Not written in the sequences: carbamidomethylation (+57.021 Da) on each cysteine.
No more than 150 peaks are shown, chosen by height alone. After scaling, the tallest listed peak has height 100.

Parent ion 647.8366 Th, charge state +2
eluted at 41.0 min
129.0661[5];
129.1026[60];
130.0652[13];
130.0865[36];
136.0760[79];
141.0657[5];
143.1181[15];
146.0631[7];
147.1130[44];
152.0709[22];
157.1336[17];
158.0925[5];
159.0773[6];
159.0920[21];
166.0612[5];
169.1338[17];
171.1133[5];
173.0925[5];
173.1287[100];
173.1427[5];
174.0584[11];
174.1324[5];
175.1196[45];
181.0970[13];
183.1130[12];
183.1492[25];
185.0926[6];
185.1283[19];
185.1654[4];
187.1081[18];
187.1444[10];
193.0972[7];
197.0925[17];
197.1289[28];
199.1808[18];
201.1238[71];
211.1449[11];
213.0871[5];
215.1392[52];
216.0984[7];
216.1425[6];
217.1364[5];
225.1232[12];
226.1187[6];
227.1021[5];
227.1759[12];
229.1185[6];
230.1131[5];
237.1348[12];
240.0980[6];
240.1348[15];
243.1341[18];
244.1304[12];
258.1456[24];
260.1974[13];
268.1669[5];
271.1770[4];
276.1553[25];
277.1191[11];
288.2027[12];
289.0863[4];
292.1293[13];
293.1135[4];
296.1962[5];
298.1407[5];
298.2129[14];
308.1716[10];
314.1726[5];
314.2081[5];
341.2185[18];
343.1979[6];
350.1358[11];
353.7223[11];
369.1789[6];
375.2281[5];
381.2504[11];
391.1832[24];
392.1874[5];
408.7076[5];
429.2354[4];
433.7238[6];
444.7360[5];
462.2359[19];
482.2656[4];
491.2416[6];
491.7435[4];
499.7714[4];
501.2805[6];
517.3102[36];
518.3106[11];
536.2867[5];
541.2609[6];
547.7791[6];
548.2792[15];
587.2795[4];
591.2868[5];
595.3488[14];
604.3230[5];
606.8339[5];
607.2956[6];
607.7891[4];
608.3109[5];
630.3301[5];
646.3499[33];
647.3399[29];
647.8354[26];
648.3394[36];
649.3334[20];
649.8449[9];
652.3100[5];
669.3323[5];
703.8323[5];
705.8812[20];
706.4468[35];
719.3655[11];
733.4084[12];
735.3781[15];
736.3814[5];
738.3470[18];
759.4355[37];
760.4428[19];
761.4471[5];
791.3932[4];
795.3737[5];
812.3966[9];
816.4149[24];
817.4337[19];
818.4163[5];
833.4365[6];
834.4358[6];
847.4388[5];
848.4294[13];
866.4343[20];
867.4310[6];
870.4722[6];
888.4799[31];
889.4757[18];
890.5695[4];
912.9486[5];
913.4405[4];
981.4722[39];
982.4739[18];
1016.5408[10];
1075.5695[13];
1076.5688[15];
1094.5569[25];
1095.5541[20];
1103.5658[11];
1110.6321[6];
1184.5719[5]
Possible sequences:
1) SLLDKFEWEK	very high, 99%
Elemental formula: C61H91N13O18 | Monoisotopic mass: 1293.6605 Da | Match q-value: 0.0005 | Organism: Homo sapiens | Observed mass: 1293.659 Da | Peptide ends: one end was not made by the enzyme | Order not fixed by the main ion series: none
Explained peaks:
129.1026  y1-H2O
130.0865  y1-NH3
147.1130  y1
159.0920  immonium W
173.1287  a2
174.1324  a2+i
183.1130  b2-H2O
201.1238  b2
258.1456  y2-H2O
276.1553  y2
296.1962  b3-H2O
314.2081  b3
408.7076  b7-NH3^2
429.2354  b4
433.7238  y6^2
462.2359  y3
491.2416  y7^2
491.7435  y7^2+i
547.7791  y8^2
591.2868  y4
604.3230  y9^2
647.8354  precursor^2
648.3394  precursor^2+i
738.3470  y5
816.4149  b7-NH3
833.4365  b7
834.4358  b7+i
848.4294  y6-H2O
866.4343  y6
867.4310  y6+i
981.4722  y7
982.4739  y7+i
1094.5569  y8
1095.5541  y8+i

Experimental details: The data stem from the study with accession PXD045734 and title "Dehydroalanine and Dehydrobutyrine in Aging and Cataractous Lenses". In terms of species, the sample is from Homo sapiens. Recorded for this sample: material: lens fiber cells; extract: urea-insoluble fraction. Peptides were produced with trypsin as the protease. Fragmentation: HCD; instrument: Q Exactive.